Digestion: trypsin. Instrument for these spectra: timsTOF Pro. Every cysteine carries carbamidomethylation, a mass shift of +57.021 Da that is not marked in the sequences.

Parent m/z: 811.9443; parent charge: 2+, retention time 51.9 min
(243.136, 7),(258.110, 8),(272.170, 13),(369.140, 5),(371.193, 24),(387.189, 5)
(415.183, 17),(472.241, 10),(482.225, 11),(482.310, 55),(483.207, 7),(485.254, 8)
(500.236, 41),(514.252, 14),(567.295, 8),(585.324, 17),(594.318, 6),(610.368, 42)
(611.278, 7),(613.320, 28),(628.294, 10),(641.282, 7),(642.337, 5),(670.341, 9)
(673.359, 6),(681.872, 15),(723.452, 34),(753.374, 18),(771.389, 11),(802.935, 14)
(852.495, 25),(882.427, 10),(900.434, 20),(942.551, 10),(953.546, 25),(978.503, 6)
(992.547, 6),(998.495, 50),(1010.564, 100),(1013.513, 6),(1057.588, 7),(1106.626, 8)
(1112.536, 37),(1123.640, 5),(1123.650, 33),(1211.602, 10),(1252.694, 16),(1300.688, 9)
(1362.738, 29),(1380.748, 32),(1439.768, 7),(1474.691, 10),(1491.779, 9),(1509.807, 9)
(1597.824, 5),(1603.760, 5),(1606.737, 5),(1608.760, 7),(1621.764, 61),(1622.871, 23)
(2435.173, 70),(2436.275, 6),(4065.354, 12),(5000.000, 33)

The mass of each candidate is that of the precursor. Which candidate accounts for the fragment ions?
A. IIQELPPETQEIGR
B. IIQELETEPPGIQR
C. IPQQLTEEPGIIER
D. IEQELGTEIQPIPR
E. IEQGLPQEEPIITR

Choice D (IEQELGTEIQPIPR). In terms of matched b and y ions, the counts are 1 for A, 1 for B, 1 for C, 18 for D and 5 for E.

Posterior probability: 99%
Peak assignments:
- y9, 1010.564
- y4, 482.310
- y5, 610.368
- b4, 500.236
- y6, 723.452
- y10, 1123.650
- y12, 1380.748
- y12-H2O, 1362.738
- b5, 613.320
- y8, 953.546
- y7, 852.495
- b3, 371.193
- precursor, 1622.871
- b8, 900.434
- b7-H2O, 753.374
- a5, 585.324
- y11, 1252.694
- y12-H2O++, 681.872
- precursor-H2O++, 802.935
- y2, 272.170
- b7, 771.389
- b4-H2O, 482.225
- a4, 472.241
- b8-H2O, 882.427
- y13-H2O, 1491.779
- b6, 670.341
- internal-EQ, 258.110
- y10-NH3, 1106.626
- b4-NH3, 483.207
- b2, 243.136
- y9-H2O, 992.547
- b9, 1013.513